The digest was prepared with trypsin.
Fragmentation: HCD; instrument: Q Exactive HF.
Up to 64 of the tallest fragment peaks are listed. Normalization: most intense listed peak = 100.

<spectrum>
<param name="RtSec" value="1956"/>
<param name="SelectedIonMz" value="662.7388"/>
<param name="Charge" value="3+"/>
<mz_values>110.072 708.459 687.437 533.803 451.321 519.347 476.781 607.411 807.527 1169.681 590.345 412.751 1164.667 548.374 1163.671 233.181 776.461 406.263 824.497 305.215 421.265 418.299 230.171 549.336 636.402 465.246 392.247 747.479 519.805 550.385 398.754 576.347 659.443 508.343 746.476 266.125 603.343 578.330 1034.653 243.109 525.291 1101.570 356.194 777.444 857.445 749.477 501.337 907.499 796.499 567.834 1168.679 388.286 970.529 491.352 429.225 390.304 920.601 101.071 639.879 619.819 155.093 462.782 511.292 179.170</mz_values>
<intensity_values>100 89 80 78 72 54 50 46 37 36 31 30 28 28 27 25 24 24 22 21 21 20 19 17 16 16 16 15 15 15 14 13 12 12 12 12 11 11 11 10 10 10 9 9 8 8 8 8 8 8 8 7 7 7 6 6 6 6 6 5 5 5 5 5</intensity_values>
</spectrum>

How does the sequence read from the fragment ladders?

A neutral mass of 1985.195 Da follows from the precursor at m/z 662.7388 with charge 3+.

The y ladder begins at 19.018 (water plus a proton) and is read from the C-terminus:
y1 451.321: +432.303 = K(+304.21)
y2 550.385: +99.064 = V
y3 607.411: +57.026 = G
y4 708.459: +101.048 = T
y5 807.527: +99.068 = V
y7 1034.653: +227.126 = a gap (could be A + R, or L/I + N, or Q + V, in either order)
MH+ - last y ion: 951.55 = residues left unassigned

From the N-terminus, the b series, with one proton (1.007) as its origin:
b1 406.263: +405.256 = T with the terminal +304.21
b2 519.347: +113.084 = L/I
b4 687.437: +168.090 = a gap (could be A + P, in either order)
b5 824.497: +137.060 = H

The complement of y 1034.653 lies 128.06 from b 824.497: Q

Sequence with mass gaps: (+304.21)-TL(168.090 Da)HQ(227.126 Da)VTGVK(+304.21). L = Leu or Ile.

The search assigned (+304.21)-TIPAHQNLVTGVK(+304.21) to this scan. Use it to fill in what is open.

PA accounts for the 168.090 gap (calc. 168.090).
NL accounts for the 227.126 gap (calc. 227.127).
Total: 1985.192 Da calculated, 1985.195 Da from the precursor.

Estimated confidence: 99%
Ion assignments:
451.321  y1
550.385  y2
607.411  y3
708.459  y4
807.527  y5
1034.653  y7
406.263  b1
519.347  b2
687.437  b4
824.497  b5
412.751  b5^2
476.781  b6^2
533.803  b7^2
590.345  b8^2
639.879  b9^2
501.337  b2-H2O
525.291  b7-NH3^2
491.352  a2
659.443  a4
796.499  a5
243.109  internal-QN
266.125  internal-HQ
356.194  internal-QNL
101.071  imm(Q)
110.072  imm(H)
305.215  intact tag